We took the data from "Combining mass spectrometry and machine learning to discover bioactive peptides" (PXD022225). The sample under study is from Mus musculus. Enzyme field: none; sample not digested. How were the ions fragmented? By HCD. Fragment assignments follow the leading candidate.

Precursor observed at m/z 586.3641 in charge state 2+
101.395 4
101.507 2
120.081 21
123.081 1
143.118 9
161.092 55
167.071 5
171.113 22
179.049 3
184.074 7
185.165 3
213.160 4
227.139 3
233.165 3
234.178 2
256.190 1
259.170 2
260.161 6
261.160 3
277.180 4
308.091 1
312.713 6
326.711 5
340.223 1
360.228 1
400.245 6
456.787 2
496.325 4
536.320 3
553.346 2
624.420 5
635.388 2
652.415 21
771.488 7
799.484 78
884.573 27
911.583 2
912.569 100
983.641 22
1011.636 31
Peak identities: 161.09 y2, 260.16 y3, 227.14 b2, 340.22 b3, 496.33 b4, 553.35 b5, 277.18 b5++, 652.42 b6, 326.71 b6++, 799.48 b7, 400.25 b7++, 912.57 b8, 456.79 b8++, 1011.64 b9, 536.32 b5-NH3, 635.39 b6-NH3, 624.42 a6, 771.49 a7, 884.57 a8, 983.64 a9, 143.12 int VA-CO, 171.11 int VA, 185.17 int IV-CO, 213.16 int IV, 233.17 int FI-CO, 261.16 int FI, 360.23 int VFI, 120.08 imm(F)
Likeliest peptide: [Acetyl]-ALLRGVFIVAA
Estimated confidence: 0.99
Theoretical neutral mass: 1170.7125 Da | Intensity explained: 93% | Bonds covered: 8 of 10